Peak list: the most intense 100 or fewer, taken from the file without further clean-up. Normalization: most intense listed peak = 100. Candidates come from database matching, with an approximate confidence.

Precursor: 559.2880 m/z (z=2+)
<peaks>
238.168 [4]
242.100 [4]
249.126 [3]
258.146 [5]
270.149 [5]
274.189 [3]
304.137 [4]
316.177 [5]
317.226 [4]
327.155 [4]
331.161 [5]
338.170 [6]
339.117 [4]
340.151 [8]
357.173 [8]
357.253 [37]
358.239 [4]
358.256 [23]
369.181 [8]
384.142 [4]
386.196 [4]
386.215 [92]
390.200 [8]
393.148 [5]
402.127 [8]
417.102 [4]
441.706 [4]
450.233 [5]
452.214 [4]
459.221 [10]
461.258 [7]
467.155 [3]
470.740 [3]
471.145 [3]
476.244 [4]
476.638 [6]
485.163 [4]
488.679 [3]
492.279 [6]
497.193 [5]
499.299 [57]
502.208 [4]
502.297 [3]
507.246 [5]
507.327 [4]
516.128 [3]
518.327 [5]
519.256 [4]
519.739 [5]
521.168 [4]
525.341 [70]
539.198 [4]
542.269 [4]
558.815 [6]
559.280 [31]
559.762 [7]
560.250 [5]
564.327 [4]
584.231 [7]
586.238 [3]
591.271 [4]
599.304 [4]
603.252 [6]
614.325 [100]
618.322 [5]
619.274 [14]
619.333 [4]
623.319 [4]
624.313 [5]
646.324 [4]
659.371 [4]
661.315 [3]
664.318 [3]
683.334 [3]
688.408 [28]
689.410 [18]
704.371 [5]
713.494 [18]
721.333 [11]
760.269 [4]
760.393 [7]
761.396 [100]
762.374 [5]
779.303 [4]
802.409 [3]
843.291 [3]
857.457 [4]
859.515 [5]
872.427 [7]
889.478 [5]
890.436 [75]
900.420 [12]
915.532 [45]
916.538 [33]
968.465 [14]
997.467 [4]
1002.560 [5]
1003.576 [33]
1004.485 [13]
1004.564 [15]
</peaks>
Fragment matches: 386.215 is y4, 499.299 is y5 +I, 614.325 is y6 +D, 761.396 is y7 +F, 890.436 is y8 +E, 1004.485 is y9 +N, 357.173 is b3 +LNE, 619.274 is b5 +FD, 872.427 is y8-H2O, 340.151 is b3-NH3
Potential peptides:
* LNEFDIPGGR, probability 99%
Chemical formula: C49H76N14O16; Backbone bonds with an ion: 6 of 9; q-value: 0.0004; Organism: Plasmodium berghei; Residues the ladder does not order: P7-R10

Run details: The enzyme used for digestion was trypsin. Acquisition was done on timsTOF Pro.